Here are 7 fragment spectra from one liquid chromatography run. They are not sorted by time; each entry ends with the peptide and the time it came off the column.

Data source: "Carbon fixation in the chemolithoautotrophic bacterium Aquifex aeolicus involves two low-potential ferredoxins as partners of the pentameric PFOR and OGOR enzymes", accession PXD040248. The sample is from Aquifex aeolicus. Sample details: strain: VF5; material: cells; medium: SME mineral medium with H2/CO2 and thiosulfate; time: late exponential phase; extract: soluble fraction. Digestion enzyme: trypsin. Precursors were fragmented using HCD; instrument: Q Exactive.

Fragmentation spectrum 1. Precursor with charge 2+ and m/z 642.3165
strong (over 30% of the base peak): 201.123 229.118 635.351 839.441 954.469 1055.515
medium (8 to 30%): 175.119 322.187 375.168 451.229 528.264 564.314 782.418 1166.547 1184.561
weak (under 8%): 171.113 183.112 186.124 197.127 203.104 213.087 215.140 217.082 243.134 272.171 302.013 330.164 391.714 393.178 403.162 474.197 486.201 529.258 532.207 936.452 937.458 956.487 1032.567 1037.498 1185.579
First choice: VETN(deam)GFAIEFR
Certainty: 0.99
Also possible: n/a
Peak assignments:
y1+ 175.12
a2+ 201.12
internal IE-CO 215.14
internal TN(deam) 217.08
b2+ 229.12
internal IE 243.13
y2+ 322.19
b3+ 330.16
y6++ 391.71
y3+ 451.23
y9++ 528.26
y4+ 564.31
y5+ 635.35
y6+ 782.42
y7+ 839.44
y8-H2O+ 936.45
y8-H2O+ iso1 937.46
y8+ 954.47
y9-H2O+ 1037.50
y9+ 1055.52
y10-H2O+ 1166.55
y10+ 1184.56
tR = 113.2 min

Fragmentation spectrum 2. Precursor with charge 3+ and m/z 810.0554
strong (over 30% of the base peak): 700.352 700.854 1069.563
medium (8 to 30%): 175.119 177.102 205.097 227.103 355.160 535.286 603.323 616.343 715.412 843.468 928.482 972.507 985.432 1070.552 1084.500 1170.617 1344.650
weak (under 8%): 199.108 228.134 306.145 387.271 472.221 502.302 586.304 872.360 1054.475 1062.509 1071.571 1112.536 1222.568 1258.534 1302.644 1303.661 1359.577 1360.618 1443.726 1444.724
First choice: GFTQDDAHIVC(pam)TPEQVNDVIR
Certainty: 0.90
Also possible: n/a
Peak assignments:
y1+ 175.12
a2+ 177.10
internal TP 199.11
b2+ 205.10
internal PE 227.10
internal QV 228.13
b3+ 306.15
internal PEQ 355.16
y3+ 387.27
internal VC(pam)TP 472.22
y4+ 502.30
y9++ 535.29
y5+ 616.34
y6+ 715.41
y7+ 843.47
b8+ 872.36
y8+ 972.51
b9+ 985.43
y9+ 1069.56
b10+ 1084.50
y19++ 1112.54
y10+ 1170.62
b11+ 1258.53
y11+ 1344.65
b12+ 1359.58
y12+ 1443.73
y12+ iso1 1444.72
tR = 112.7 min

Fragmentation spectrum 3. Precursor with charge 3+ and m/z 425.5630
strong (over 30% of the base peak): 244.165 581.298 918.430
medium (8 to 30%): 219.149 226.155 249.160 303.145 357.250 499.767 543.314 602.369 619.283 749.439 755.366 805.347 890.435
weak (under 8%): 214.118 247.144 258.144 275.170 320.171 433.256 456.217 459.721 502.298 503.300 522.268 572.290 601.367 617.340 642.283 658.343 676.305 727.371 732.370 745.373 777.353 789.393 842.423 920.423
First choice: LYRPSN(deam)GELPK
Certainty: 0.99
Also possible: n/a
Peak assignments:
y2-H2O+ 226.16
y2+ 244.17
a2+ 249.16
internal YR 320.17
y3+ 357.25
b3+ 433.26
internal RPSN(deam) 456.22
b8++ 459.72
y9++ 499.77
y5+ 543.31
y10-H2O++ 572.29
y10++ 581.30
b5+ 617.34
y6+ 658.34
b6+ 732.37
y7+ 745.37
b7+ 789.39
y8+ 842.42
a8+ 890.44
b8+ 918.43
tR = 53.6 min

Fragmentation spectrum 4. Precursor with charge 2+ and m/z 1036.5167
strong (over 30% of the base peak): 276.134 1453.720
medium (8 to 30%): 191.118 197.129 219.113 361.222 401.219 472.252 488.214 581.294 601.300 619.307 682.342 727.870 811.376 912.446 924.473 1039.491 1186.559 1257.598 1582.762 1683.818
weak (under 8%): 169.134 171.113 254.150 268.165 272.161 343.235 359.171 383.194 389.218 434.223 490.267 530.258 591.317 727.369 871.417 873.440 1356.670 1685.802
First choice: AFGLTEPVAFDIETFGTEK
Certainty: 0.99
Also possible: n/a
Peak assignments:
internal PV-CO 169.13
internal GL 171.11
a2+ 191.12
internal PV 197.13
b2+ 219.11
internal GLT-H2O 254.15
internal PVA 268.17
internal GLT 272.16
b3+ 276.13
a4+ 361.22
b4+ 389.22
y4+ 434.22
b5-H2O+ 472.25
b5+ 490.27
internal PVAFD 530.26
y5+ 581.29
a6+ 591.32
b6-H2O+ 601.30
b6+ 619.31
y6+ 682.34
y13++ 727.37
y13++ iso1 727.87
y7+ 811.38
y8+ 924.47
y9+ 1039.49
y10+ 1186.56
y11+ 1257.60
y12+ 1356.67
y13+ 1453.72
y14+ 1582.76
y15+ 1683.82
tR = 139.1 min

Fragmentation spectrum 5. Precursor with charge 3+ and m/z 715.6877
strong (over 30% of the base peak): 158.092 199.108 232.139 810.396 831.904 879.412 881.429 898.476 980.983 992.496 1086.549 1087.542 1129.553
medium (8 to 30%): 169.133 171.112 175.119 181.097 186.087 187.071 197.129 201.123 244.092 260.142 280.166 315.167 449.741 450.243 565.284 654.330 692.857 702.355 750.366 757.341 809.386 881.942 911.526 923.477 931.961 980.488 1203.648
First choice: NAPTVYN(deam)AAIHIAQFWDGR
Certainty: 0.98
Also possible: n/a
Peak assignments:
a2+ 158.09
y1+ 175.12
b2+ 186.09
y2+ 232.14
internal HIAQ 450.24
y9++ 565.28
y12++ 692.86
y13++ 750.37
y14++ 831.90
y7+ 879.41
y15++ 881.43
y16++ 931.96
y17++ 980.49
y17++ iso1 980.98
y8+ 992.50
y9+ 1129.55
tR = 131.6 min

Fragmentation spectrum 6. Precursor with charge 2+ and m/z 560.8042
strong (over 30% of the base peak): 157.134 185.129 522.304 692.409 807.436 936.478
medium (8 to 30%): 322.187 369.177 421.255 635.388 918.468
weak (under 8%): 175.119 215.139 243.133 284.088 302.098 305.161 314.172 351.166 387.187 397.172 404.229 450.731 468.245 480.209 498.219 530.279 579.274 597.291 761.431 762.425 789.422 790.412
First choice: AIEN(deam)GITVFR
Certainty: 0.99
Also possible: n/a
Peak assignments:
a2+ 157.13
y1+ 175.12
b2+ 185.13
internal IT 215.14
internal IE 243.13
internal EN(deam)G-H2O 284.09
internal EN(deam)G 302.10
y2-NH3+ 305.16
b3+ 314.17
y2+ 322.19
internal N(deam)GIT 387.19
y3+ 421.26
y4+ 522.30
y5+ 635.39
y6+ 692.41
y7-H2O+ 789.42
y7-NH3+ 790.41
y7+ 807.44
y8-H2O+ 918.47
y8+ 936.48
tR = 93.5 min

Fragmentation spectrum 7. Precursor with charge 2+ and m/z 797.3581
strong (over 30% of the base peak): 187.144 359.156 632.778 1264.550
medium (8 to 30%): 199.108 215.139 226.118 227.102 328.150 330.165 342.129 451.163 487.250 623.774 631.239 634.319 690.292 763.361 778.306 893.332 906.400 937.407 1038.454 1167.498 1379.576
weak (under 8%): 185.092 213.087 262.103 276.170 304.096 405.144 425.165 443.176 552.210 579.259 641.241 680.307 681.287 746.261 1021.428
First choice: TIDPETC(pam)EFKPQD
Certainty: 0.90
Also possible: n/a
Peak assignments:
internal DP-CO 185.09
a2+ 187.14
internal PE-CO 199.11
internal DP 213.09
b2+ 215.14
internal PQ 226.12
internal PE 227.10
y2+ 262.10
internal FK 276.17
internal C(pam)E 304.10
internal PET 328.15
b3+ 330.17
y3-NH3+ 342.13
y3+ 359.16
internal ETC(pam) 405.14
internal DPET 443.18
internal C(pam)EF 451.16
y4+ 487.25
internal TC(pam)EF 552.21
internal C(pam)EFK 579.26
y10-H2O++ 623.77
internal PETC(pam)E 631.24
y10++ 632.78
y5+ 634.32
y11-H2O++ 681.29
y11++ 690.29
y6+ 763.36
internal PETC(pam)EF 778.31
y7+ 937.41
y8-NH3+ 1021.43
y8+ 1038.45
y9+ 1167.50
y10+ 1264.55
y11+ 1379.58
tR = 81.5 min